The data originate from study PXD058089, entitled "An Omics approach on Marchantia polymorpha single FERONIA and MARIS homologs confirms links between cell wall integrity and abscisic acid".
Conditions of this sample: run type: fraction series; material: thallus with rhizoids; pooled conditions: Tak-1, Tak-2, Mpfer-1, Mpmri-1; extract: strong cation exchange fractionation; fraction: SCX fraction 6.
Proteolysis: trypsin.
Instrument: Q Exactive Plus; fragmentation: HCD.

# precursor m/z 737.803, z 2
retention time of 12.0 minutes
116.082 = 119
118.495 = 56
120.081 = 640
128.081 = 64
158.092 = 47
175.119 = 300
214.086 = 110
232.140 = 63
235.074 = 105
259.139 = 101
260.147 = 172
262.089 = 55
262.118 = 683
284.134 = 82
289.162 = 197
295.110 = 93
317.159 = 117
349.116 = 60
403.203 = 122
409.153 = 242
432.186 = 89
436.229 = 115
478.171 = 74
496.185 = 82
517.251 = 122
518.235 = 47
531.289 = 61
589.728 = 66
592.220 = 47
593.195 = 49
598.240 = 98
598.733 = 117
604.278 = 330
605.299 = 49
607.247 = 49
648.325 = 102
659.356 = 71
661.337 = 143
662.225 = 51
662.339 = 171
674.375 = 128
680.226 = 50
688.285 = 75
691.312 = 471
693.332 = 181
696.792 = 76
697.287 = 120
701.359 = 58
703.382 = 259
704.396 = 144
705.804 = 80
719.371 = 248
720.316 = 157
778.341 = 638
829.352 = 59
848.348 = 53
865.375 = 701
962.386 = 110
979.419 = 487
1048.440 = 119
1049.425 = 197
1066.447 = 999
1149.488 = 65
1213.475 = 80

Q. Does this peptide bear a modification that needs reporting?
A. Yes, namely oxidation on M4.

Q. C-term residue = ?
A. Arginine (R)

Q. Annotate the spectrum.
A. Imm-F (120.081), y1-NH3+ (158.092), y1+ (175.119), y2+ (232.140), int M(+15.99)S (235.074), b3+ (262.118), y3+ (289.162), int FM(+15.99) (295.110), int M(+15.99)SN (349.116), y4+ (403.203), b4+ (409.153), b5-CH4SO+ (432.186), b5-H2O+ (478.171), b5+ (496.185), y5+ (517.251), b6-H2O+ (592.220), b6-NH3+ (593.195), y12-H2O++ (598.240), y12-NH3++ (598.733), y6+ (604.278), y12++ (607.247), b7-NH3+ (680.226), y7+ (691.312), precursor-CH4SO++ (705.804), y8+ (778.341), y9-NH3+ (848.348), y9+ (865.375), y10-NH3+ (962.386), y10+ (979.419), y11-H2O+ (1048.440), y11-NH3+ (1049.425), y11+ (1066.447), y12-CH4SO+ (1149.488), y12+ (1213.475)

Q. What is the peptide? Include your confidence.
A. GGFM(+15.99)SNSSSSNNGGR - 0.99